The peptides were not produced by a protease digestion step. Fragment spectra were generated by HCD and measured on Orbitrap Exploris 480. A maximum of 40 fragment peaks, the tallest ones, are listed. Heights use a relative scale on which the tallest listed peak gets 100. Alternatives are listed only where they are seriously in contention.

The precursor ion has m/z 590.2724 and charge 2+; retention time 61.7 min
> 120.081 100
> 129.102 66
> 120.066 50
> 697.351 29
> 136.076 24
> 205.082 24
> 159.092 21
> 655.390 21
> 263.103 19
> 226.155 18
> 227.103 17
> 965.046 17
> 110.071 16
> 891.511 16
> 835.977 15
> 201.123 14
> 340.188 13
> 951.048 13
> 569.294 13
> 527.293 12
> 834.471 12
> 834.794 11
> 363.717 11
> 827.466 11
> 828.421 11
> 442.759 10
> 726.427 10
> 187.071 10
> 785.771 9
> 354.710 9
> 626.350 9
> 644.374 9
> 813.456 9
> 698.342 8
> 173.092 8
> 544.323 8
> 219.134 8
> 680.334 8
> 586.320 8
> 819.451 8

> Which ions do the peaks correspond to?
205.082 → y2
227.103 → b2
340.188 → b3
569.294 → b5
697.351 → b6
187.071 → y2-H2O
120.081 → Imm-F

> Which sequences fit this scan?
  PELTQQMFDA - 99%

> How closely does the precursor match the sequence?
Error in ppm: +2.1 (calculated m/z 590.2712).

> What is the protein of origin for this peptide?
Tubulin beta-3 chain (TUBB3, Q13509, Homo sapiens), residues 287 to 296 (not unique: other genes encoding it, 3).